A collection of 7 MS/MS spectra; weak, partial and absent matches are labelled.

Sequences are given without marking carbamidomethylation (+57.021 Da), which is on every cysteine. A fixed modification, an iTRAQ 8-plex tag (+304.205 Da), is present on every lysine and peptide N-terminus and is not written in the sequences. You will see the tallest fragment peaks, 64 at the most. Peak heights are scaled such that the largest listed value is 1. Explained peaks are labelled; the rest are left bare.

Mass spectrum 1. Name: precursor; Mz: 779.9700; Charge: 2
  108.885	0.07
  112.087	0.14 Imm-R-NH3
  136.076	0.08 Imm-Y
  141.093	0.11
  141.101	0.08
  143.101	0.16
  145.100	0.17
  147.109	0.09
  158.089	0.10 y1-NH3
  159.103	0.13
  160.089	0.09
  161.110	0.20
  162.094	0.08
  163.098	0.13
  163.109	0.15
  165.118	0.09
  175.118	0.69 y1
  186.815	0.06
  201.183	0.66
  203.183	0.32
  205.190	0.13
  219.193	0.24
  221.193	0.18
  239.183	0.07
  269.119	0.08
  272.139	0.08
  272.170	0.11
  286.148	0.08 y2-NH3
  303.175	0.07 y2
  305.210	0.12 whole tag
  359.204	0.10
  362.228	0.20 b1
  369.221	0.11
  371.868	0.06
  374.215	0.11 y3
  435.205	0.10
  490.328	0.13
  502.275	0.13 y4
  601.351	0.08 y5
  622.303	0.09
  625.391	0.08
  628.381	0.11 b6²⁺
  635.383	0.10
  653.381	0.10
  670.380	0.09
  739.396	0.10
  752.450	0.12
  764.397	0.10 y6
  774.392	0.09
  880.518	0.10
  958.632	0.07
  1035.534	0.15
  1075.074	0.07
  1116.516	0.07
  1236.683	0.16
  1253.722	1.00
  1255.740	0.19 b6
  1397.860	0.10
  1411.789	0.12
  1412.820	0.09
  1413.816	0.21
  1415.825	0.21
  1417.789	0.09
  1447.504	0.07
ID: GKYVQAQR with an M+1 precursor (0.99)

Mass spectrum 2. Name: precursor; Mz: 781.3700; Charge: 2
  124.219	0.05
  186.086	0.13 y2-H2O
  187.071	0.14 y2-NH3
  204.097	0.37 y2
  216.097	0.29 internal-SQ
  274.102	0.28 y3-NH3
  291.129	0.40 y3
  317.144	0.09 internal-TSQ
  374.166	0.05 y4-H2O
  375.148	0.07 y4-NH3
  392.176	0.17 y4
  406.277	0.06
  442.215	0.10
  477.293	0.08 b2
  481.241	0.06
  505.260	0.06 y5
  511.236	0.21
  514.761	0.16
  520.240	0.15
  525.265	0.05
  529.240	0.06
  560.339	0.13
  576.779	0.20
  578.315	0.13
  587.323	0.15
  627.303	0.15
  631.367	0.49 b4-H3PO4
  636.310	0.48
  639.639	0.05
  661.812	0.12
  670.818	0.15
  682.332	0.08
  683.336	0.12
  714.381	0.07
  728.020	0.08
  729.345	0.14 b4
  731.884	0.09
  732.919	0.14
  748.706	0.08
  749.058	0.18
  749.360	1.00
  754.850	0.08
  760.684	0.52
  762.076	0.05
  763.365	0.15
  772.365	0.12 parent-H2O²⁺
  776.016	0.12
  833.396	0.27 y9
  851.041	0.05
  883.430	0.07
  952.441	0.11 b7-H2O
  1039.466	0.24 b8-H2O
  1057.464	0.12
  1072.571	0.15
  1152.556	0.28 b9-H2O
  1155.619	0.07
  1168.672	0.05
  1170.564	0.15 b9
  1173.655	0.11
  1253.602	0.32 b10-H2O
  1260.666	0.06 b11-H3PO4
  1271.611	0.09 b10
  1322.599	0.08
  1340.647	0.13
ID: TAT[Phospho]APGSSLTSQG (0.95)

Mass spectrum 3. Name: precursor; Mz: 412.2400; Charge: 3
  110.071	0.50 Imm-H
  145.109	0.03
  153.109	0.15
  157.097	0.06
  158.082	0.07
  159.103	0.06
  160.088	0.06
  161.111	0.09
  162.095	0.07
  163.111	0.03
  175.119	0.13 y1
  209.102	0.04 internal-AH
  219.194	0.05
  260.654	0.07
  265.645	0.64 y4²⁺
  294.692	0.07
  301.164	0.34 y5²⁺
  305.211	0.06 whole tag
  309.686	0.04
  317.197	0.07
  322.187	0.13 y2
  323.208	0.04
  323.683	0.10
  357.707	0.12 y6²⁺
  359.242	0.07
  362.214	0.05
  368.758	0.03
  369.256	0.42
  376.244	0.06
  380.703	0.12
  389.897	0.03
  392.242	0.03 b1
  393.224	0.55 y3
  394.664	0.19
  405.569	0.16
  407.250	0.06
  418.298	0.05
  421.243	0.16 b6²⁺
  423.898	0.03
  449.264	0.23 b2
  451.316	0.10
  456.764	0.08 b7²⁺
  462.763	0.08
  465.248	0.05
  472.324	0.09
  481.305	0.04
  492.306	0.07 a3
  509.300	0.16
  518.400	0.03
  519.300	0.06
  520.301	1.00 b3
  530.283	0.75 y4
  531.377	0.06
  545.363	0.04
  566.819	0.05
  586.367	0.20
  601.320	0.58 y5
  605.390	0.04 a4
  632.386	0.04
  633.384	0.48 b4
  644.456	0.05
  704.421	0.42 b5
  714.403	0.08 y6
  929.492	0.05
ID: SGALAHAFR with an M+1 precursor (0.99)

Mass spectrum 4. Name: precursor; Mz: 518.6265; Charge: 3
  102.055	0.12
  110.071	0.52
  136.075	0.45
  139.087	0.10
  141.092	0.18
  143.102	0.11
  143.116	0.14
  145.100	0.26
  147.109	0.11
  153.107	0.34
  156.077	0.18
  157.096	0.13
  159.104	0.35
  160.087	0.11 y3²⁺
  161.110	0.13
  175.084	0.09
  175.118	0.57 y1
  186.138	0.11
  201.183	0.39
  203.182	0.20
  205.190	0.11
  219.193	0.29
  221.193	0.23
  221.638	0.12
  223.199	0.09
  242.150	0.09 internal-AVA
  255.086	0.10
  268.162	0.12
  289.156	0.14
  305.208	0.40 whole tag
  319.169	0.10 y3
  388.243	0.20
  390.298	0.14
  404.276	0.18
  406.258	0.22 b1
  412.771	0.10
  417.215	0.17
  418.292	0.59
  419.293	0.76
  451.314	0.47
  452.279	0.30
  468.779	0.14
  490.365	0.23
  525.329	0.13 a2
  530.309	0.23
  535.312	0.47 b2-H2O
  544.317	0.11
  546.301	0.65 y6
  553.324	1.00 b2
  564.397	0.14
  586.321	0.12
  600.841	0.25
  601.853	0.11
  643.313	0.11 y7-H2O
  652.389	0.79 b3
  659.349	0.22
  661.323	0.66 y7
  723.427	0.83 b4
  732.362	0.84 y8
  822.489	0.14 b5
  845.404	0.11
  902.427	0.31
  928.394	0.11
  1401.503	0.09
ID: TFVAVAN[Deamidated]GGIGSR (0.90)

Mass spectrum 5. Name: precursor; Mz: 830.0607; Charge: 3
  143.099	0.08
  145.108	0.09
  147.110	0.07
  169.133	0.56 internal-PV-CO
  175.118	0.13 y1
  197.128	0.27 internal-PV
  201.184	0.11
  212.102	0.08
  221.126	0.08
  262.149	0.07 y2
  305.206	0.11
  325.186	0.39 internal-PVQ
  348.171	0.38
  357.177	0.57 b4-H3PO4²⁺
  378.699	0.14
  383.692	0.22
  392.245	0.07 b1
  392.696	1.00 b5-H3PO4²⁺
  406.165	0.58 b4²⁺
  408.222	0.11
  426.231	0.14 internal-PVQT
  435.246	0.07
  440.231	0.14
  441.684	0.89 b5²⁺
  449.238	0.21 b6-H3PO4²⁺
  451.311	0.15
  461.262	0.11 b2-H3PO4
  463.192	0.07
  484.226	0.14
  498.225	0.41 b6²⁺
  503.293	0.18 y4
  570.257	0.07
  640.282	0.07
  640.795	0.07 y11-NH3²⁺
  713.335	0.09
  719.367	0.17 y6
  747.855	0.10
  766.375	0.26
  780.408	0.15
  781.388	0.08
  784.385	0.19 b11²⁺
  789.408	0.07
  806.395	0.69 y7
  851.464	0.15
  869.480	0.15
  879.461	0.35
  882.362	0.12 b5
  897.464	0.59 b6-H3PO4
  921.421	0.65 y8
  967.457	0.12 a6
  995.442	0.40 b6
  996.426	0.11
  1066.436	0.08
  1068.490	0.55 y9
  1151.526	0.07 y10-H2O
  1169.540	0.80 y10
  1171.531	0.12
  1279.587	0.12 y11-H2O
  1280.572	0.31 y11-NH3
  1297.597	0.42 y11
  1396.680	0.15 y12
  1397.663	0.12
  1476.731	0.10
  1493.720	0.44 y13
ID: SS[Phospho]HDALPVQTFDSSEQLSR (0.85); S[Phospho]SHDALPVQTFDSSEQLSR (0.15)

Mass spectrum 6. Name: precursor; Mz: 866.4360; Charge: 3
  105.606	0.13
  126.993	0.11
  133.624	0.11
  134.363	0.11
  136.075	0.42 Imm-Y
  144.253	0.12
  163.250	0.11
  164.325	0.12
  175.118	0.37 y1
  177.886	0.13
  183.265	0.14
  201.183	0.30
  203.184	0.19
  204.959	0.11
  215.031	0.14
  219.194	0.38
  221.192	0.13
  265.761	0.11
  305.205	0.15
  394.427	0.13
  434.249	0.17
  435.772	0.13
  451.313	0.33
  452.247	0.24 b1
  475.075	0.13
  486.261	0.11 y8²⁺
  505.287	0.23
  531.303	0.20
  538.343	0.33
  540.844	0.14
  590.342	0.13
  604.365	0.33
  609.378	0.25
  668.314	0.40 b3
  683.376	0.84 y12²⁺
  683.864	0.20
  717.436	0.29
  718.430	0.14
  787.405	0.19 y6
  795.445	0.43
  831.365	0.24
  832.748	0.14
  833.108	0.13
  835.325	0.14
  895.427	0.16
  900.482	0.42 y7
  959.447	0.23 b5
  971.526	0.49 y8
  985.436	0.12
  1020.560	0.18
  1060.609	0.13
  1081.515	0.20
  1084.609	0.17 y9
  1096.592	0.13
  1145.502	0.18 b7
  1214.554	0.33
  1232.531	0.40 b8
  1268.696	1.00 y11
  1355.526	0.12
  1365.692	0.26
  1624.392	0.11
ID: M[Oxidation]SQ[Deamidated]YQADSPPSLALQQQIDR (0.95)

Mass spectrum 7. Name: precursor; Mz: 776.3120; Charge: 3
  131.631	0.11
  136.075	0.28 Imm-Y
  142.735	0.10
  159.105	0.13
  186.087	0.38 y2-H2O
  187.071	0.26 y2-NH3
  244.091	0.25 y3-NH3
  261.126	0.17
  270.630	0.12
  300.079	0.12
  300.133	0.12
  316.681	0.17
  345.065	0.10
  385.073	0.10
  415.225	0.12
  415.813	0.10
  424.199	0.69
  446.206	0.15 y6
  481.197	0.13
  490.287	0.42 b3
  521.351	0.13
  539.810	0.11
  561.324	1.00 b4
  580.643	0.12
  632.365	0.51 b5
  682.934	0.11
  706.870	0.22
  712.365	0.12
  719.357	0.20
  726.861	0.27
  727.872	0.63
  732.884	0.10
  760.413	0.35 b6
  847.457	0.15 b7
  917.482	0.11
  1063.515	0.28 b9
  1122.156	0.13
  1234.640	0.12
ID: GGAAAQSSEYDS[Phospho]DEEAGGGQG (0.55); GGAAAQSSEY[Phospho]DSDEEAGGGQG (0.25); GGAAAQSS[Phospho]EYDSDEEAGGGQG (0.05); anything else (0.15)

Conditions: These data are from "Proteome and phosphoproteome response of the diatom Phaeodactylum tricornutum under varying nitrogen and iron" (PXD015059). The biological material was derived from Phaeodactylum tricornutum. enzyme=trypsin. For these measurements the instrument was LTQ Orbitrap Velos.